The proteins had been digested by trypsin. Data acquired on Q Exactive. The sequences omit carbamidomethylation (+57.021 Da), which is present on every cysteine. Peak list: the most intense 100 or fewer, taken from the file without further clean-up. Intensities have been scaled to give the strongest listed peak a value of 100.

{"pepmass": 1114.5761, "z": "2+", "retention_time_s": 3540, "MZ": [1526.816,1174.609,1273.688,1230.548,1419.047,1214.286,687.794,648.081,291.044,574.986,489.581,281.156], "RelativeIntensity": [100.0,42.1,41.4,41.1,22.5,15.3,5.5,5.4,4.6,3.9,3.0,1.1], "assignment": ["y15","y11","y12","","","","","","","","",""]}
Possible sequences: {"LVEAECPGVVSCADIVALVAR": "about even"}